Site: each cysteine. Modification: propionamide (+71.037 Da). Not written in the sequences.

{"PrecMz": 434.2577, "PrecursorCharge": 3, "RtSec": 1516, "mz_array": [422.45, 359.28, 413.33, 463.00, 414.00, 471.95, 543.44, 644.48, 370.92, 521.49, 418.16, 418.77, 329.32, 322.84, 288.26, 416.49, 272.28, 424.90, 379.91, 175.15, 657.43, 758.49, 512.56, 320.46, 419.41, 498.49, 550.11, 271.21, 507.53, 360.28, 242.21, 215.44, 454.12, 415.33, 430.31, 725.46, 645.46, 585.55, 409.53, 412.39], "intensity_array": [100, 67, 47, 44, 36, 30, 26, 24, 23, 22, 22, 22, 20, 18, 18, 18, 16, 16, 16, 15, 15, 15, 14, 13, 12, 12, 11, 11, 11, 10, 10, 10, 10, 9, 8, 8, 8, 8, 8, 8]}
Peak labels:
y1 +R: 175.15
y2 +I: 288.26
y3 +A: 359.28
y4 +A: 430.31
y5 +L: 543.44
y5²⁺: 272.28
y6 +T: 644.48
y6²⁺: 322.84
b2 +LK: 242.21
b6: 657.43
b6²⁺: 329.32
b7 +T: 758.49
b7²⁺: 379.91
b9²⁺ +LA: 471.95
b10²⁺ +A: 507.53
y4-H2O: 412.39
y4-NH3: 413.33
y10-H2O²⁺: 521.49
y11-H2O²⁺: 585.55
b6-H2O²⁺: 320.46
b7-H2O²⁺: 370.92
b9-H2O²⁺: 463.00
b10-H2O²⁺: 498.49
y2-NH3 or a3: 271.21
y3 iso1: 360.28
y6 iso1: 645.46
Assignment: LKGQTETLAAIR, 0.99
Mods: none | Calculated monoisotopic mass: 1299.7510 Da | Backbone bonds with an ion: 7 of 11

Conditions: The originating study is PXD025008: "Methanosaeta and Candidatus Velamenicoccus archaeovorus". Differential ultracentrifugation (10 000 S and 100 S), protein extraction, SDS-PAGE with 10 slices per lane, in-gel trypsin digestion, C18 ZipTip cleanup, Easy-nLC II nano-HPLC with LTQ Orbitrap Velos MS/MS. Conditions of this sample: run type: fraction series; organism: Methanosaeta and Candidatus Velamenicoccus archaeovorus (enrichment culture); material: cells; medium: methanogenic medium with limonene as carbon source; extract: 10 000 S pellet (10kS cells); fraction: gel slice 04. Peptides were produced with trypsin as the protease. Instrument used: LTQ Orbitrap Velos. Fragmentation used: CID. The fragment scans are low resolution (about ±0.5 m/z).